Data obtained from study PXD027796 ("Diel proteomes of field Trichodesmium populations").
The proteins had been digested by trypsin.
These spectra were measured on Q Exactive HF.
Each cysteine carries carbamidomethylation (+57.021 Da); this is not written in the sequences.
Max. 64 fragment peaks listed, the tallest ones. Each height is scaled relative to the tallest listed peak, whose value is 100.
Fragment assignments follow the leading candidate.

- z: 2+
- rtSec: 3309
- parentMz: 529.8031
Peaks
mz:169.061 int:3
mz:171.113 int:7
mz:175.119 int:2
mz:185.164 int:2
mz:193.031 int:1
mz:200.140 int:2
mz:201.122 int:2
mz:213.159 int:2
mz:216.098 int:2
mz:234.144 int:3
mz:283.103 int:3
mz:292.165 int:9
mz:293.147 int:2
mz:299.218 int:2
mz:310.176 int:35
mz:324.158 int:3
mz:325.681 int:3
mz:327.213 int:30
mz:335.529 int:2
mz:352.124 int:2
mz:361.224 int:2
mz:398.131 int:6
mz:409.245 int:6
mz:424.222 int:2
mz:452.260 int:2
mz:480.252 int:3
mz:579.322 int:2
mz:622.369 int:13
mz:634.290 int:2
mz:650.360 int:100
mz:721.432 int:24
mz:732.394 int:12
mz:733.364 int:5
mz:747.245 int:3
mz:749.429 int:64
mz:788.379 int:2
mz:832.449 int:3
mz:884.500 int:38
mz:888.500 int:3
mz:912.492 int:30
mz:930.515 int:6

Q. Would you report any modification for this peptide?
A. The answer is no.

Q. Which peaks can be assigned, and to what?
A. y2 +YK 310.176, y3 +V 409.245, y6 +PPE 732.394, y7 +R 888.500, b2 +AV 171.113, b3 +R 327.213, b6 +PPE 650.360, b6(2+) 325.681, b7 +V 749.429, b8 +Y 912.492, y2-H2O 292.165, y2-NH3 293.147, a3 299.218, a6 622.369, a7 721.432, a8 884.500, internal-RPPE 480.252

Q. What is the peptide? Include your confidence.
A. AVRPPEVYK
Confidence: 99%

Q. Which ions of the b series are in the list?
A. b2, b3, b6, b7 and b8.

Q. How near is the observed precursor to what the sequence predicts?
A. -0.4 ppm, based on a calculated m/z of 529.8033.

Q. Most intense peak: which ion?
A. You are looking at b6 at m/z 650.360, which corresponds to the first 6 residues (AVRPPE), charge 1+.

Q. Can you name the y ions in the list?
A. y2, y3, y6 and y7.